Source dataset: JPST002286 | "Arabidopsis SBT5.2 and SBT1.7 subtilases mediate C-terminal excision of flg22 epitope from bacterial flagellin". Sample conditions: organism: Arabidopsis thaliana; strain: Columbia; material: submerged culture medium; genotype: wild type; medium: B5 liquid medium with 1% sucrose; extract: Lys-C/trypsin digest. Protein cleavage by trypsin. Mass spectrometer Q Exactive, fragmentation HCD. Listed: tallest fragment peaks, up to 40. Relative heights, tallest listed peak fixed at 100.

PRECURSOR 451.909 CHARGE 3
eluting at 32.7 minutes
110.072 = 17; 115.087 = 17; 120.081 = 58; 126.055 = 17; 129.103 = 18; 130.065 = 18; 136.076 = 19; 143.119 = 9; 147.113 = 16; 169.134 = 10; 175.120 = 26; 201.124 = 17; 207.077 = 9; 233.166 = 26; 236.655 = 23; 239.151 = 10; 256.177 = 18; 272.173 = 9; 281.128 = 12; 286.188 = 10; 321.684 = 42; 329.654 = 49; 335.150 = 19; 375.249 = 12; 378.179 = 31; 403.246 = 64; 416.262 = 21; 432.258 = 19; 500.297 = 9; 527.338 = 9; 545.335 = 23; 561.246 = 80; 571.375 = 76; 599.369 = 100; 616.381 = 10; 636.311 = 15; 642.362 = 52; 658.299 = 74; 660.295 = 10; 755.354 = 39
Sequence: VRFPVPPPEC(cam)R
P(correct): 99%
Formula: C61H96N18O15S
Calculated monoisotopic mass: 1352.7023 Da
Intensity explained: 61%
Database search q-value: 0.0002
Neutral mass: 1352.705 Da
Fragment assignments: 175.120 (y1), 335.150 (y2), 561.246 (y4), 281.128 (y4^2+), 658.299 (y5), 329.654 (y5^2+), 755.354 (y6), 378.179 (y6^2+), 256.177 (b2), 403.246 (b3), 500.297 (b4), 599.369 (b5), 239.151 (b2-NH3), 375.249 (a3), 571.375 (a5), 120.081 (immonium F)